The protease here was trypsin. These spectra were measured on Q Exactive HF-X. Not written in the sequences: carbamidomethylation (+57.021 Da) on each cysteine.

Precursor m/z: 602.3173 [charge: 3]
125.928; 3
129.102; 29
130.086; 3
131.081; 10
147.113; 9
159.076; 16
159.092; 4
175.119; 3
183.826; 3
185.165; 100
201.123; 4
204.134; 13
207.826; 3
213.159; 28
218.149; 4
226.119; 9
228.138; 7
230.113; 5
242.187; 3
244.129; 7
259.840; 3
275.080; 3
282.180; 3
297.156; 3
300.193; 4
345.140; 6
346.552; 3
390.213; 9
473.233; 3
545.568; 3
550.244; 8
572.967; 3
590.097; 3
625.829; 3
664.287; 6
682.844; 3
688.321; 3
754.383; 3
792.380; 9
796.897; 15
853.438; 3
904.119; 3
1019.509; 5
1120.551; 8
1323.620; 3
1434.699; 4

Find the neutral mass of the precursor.
With 1.00728 as the proton mass, (m/z − 1.00728) × 3 = 1803.930 Da.

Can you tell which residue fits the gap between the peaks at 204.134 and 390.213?
The separation is 186.079, consistent with tryptophan (W) at residue mass 186.079.

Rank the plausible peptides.
VLSAADKTNIKNCWGK (very strong)

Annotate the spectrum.
y1-H2O	129.102
y1-NH3	130.086
internal-SA-CO	131.081
y1	147.113
internal-SA	159.076
immonium W	159.092
a2	185.165
internal-LS	201.123
y2	204.134
b2	213.159
internal-SAA	230.113
internal-IK	242.187
internal-DK	244.129
internal-NC	275.080
b3-H2O	282.180
b3	300.193
internal-SAAD	345.140
y3	390.213
y4	550.244
y5	664.287
y6	792.380
y14^2	796.897
y15^2	853.438
y8	1019.509
y9	1120.551